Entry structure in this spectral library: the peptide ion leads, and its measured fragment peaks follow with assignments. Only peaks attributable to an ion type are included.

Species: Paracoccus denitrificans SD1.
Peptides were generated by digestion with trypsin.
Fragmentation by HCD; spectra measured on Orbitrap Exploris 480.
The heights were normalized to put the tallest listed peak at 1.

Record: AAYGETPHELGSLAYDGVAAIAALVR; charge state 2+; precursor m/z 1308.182
'235.119' '0.222' [internal PH] / '274.187' '0.085' [y2] / '350.135' '0.050' [internal YGE] / '364.164' '0.115' [internal PHE] / '387.273' '0.098' [y3]
'458.309' '0.153' [y4] / '477.248' '0.079' [internal PHEL] / '492.211' '0.096' [b5] / '529.347' '0.248' [y5] / '575.247' '0.107' [b6-H2O]
'593.260' '0.135' [b6] / '642.432' '0.145' [y6] / '713.468' '0.118' [y7] / '784.502' '0.204' [y8] / '799.377' '0.092' [a8]
'827.365' '0.260' [b8] / '938.411' '0.044' [b9-H2O] / '940.592' '0.911' [y10] / '956.411' '0.697' [b9] / '963.529' '0.199' [y19²⁺]
'964.028' '0.277' [y19²⁺ 13C] / '1003.050' '0.093' [y20-H2O²⁺] / '1012.053' '0.889' [y20²⁺] / '1055.619' '0.271' [y11] / '1062.581' '0.143' [y21²⁺]
'1063.079' '0.266' [y21²⁺ 13C] / '1069.494' '0.639' [b10] / '1126.526' '0.144' [b11] / '1155.598' '0.198' [y23²⁺] / '1213.556' '0.119' [b12]
'1218.684' '0.413' [y12] / '1237.140' '0.202' [y24²⁺] / '1289.719' '0.587' [y13] / '1299.183' '0.425' [precursor-H2O²⁺] / '1299.673' '0.766' [precursor-NH3²⁺]
'1326.629' '0.157' [b13] / '1397.661' '0.182' [b14] / '1402.815' '0.184' [y14] / '1489.837' '0.319' [y15] / '1546.856' '1.000' [y16]
'1560.743' '0.049' [b15] / '1659.942' '0.713' [y17] / '1675.760' '0.286' [b16] / '1788.988' '0.394' [y18] / '1831.866' '0.046' [b18]
'1926.040' '0.155' [y19] / '1973.928' '0.044' [b20] / '2023.116' '0.587' [y20] / '2087.047' '0.083' [b21]
Confidence: very high